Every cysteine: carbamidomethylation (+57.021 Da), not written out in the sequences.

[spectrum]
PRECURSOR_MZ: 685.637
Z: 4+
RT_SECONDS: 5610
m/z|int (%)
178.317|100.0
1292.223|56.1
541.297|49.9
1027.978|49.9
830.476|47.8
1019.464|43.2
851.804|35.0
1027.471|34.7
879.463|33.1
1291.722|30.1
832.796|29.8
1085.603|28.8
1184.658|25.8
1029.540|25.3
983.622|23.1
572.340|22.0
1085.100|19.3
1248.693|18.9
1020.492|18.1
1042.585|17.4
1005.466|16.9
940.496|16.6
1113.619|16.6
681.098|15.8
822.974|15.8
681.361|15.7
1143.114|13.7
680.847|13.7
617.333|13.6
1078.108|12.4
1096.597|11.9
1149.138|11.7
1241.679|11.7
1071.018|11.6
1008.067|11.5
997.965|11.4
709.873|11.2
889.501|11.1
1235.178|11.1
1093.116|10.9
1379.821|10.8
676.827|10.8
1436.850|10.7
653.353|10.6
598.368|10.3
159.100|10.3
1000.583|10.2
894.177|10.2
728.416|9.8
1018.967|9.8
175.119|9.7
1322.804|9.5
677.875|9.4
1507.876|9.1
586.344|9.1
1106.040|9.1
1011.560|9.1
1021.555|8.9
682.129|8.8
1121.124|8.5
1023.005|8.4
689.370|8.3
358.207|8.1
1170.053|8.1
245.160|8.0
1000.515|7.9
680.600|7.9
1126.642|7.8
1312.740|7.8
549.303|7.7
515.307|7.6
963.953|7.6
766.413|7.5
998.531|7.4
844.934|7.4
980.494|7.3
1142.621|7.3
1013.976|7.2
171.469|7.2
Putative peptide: GLGIVDKVIAEPLGGAHRDPAAAAATIR, probability 99%
Mods: none
Formula: C120H203N37O36
Share of listed intensity explained: 49%
Cleavages seen: 22 of 27
Precursor neutral mass: 2738.519 Da
Assignments:
z1	159.100
y1	175.119
c3	245.160
z5	515.307
c6	572.340
z6	586.344
z12^2	617.333
y20^3	653.353
z14^2	681.361
y14^2	689.370
z15^2	709.873
z8	728.416
z16^2	766.413
c17^2	822.974
z25^3	832.796
z26^3	851.804
z18^2	879.463
z27^3	889.501
z10	940.496
c10	983.622
c21^2	1042.585
c22^2	1078.108
z22^2	1085.100
z22^2 isotope	1085.603
y22^2	1093.116
z11	1096.597
c23^2	1113.619
z23^2	1142.621
z23^2 isotope	1143.114
c24^2	1149.138
c25^2	1184.658
c26^2	1235.178
z25^2	1248.693
c27^2	1291.722
c27^2 isotope	1292.223
c13	1322.804
c14	1379.821
c15	1436.850
c16	1507.876

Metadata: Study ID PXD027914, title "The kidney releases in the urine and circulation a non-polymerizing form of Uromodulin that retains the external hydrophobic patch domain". Experimental condition: organism: Homo sapiens; method: Orbitrap Fusion Lumos, trypsin digest, EThcD. Digestion enzyme: trypsin. Fragmentation | EThcD.